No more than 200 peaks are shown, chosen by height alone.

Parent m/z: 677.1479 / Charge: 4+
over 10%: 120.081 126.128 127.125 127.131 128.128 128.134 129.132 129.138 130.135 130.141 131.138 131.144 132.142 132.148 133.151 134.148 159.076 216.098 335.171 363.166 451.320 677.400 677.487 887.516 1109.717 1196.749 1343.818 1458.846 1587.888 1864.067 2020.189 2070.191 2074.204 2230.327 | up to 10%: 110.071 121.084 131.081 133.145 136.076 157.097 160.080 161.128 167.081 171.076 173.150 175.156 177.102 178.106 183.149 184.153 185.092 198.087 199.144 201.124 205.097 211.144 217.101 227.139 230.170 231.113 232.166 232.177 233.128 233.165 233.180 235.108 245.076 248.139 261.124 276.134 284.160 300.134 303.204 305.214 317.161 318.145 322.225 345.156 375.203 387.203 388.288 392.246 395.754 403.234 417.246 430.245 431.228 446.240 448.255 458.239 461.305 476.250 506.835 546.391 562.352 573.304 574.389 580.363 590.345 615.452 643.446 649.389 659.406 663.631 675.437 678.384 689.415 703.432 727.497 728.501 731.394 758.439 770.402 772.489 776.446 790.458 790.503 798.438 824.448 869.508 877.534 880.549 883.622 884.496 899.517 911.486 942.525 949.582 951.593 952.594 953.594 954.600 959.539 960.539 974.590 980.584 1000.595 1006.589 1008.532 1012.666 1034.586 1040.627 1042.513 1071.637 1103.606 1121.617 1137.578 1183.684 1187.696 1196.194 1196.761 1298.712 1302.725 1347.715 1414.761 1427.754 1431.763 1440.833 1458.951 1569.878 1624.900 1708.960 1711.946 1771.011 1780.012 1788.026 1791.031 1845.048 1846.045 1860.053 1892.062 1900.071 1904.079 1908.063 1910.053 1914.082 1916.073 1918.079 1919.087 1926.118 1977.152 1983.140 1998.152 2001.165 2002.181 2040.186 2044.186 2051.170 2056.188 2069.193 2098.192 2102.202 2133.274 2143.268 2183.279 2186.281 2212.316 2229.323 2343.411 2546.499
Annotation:
451.320 → y1
883.622 → y2
1012.666 → y3
506.835 → y3^2
1109.717 → y4
1196.749 → y5
1343.818 → y6
1458.846 → y7
1587.888 → y8
2020.189 → y9
2133.274 → y10
2230.327 → y11
2343.411 → y12
159.076 → b2
216.098 → b3
363.166 → b4
476.250 → b5
573.304 → b6
1440.833 → y7-H2O
1569.878 → y8-H2O
2212.316 → y11-H2O
198.087 → b3-H2O
345.156 → b4-H2O
458.239 → b5-H2O
335.171 → a4
448.255 → a5
157.097 → internal-SP-CO
167.081 → internal-SP-H2O
177.102 → internal-GF-CO
183.149 → internal-IP-CO
185.092 → internal-SP
205.097 → internal-GF
211.144 → internal-IP
235.108 → internal-FS
245.076 → internal-ED
276.134 → internal-AGF
546.391 → internal-IK[TMTpro]
562.352 → internal-K[TMTpro]E
643.446 → internal-PIK[TMTpro]
659.406 → internal-PEK[TMTpro]
675.437 → internal-IK[TMTpro]E
772.489 → internal-PIK[TMTpro]E
790.458 → internal-IK[TMTpro]ED
824.448 → internal-K[TMTpro]EDF
887.516 → internal-PIK[TMTpro]ED
1034.586 → internal-PIK[TMTpro]EDF
120.081 → imm F
305.214 → intact tag
126.128 → reporter ion
127.125 → reporter ion
127.131 → reporter ion
128.128 → reporter ion
128.134 → reporter ion
129.132 → reporter ion
129.138 → reporter ion
130.135 → reporter ion
130.141 → reporter ion
131.138 → reporter ion
131.144 → reporter ion
132.142 → reporter ion
132.148 → reporter ion
133.145 → reporter ion
133.151 → reporter ion
134.148 → reporter ion
121.084 → imm F isotope
160.080 → b2 isotope
178.106 → internal-GF-CO isotope
184.153 → internal-IP-CO isotope
217.101 → b3 isotope
Proposed sequence: SAGFIPIK[TMTpro]EDFSPEK[TMTpro]K[TMTpro]
Estimated confidence: high
Error: +0.1 ppm
Bond coverage: 14 of 15
From protein: Microtubule-associated protein 1B (Map1b, P15205)
Residues: 1454-1469
Organism: Rattus norvegicus
Observed mass: 2704.562 Da

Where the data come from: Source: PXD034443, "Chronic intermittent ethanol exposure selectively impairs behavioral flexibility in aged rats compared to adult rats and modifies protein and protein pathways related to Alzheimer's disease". The sample analysed here came from Rattus norvegicus. The protease used was trypsin. Recorded on Q Exactive HF.